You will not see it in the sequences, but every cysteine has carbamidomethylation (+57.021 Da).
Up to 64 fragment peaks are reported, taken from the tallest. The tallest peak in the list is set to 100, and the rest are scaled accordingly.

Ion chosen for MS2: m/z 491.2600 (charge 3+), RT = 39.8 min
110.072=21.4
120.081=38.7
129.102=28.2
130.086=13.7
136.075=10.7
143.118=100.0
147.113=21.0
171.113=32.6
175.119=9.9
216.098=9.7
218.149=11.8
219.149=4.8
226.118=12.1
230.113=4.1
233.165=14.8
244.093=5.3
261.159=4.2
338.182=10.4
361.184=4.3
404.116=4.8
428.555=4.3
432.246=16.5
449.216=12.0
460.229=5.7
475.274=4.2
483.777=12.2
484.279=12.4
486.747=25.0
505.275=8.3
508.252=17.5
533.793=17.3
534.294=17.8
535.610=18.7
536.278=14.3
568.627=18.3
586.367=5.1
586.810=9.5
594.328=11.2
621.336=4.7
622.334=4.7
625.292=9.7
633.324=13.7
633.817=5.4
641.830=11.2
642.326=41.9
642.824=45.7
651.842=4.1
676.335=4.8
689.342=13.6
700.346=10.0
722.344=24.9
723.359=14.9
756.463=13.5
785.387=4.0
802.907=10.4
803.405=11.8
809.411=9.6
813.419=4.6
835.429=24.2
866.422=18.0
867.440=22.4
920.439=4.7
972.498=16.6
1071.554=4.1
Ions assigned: 147.113 = y1 +K | 218.149 = y2 +A | 722.344 = y6 | 835.429 = y7 +I | 972.498 = y8 +H | 486.747 = y8²⁺ | 1071.554 = y9 +V | 536.278 = y9²⁺ | 586.810 = y10²⁺ +T | 171.113 = b2 +GL | 432.246 = b8²⁺ | 129.102 = y1-H2O | 130.086 = y1-NH3 | 641.830 = y11-H2O²⁺ | 642.326 = y11-NH3²⁺ | 143.118 = a2 | 216.098 = internal NE-CO | 230.113 = internal QT | 244.093 = internal NE | 338.182 = internal TVH | 110.072 = immonium H | 120.081 = immonium F | 642.824 = y11-NH3²⁺+i
Top hit: GLQTVHINENFAK via the M+1 peak
Conf.: strong
Other candidates: nothing close
Modified residues: none | Formula: C65H103N19O20 | Monoisotopic mass: 1469.7627 Da | Share of listed intensity explained: 56% | Cleavages seen: 9 of 12 | Protein's organism: Homo sapiens

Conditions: Source organism: Homo sapiens. The sample was digested using trypsin. The peptide ions were fragmented by HCD.